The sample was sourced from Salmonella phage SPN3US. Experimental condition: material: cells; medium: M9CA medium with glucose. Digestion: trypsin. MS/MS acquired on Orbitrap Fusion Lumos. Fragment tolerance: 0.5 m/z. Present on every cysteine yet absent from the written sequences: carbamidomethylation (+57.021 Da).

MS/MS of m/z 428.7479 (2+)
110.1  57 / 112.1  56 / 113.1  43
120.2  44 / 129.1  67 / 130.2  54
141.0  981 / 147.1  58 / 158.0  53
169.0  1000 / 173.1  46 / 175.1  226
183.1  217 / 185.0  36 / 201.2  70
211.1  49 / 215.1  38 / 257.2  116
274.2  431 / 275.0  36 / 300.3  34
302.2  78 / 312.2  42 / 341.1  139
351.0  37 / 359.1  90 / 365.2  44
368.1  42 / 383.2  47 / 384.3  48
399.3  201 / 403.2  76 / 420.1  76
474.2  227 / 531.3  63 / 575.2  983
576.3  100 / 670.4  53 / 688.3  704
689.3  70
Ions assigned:
y1: 175.1
y2: 274.2
y3: 403.2
y4: 474.2
y5: 575.2
y6: 688.3
b2: 169.0
b4: 383.2
y1-NH3: 158.0
y2-NH3: 257.2
y6-H2O: 670.4
b4-H2O: 365.2
a2: 141.0
y5 iso1: 576.3
y6 iso1: 689.3
Likeliest peptide: [+26.0157]-AAITAEVR [0.85]
Theoretical neutral mass: 855.4814 Da
Error: -0.2 ppm
Matched intensity: 75%
Cleavages seen: 6 of 7
Residues the ladder does not order: A1-A2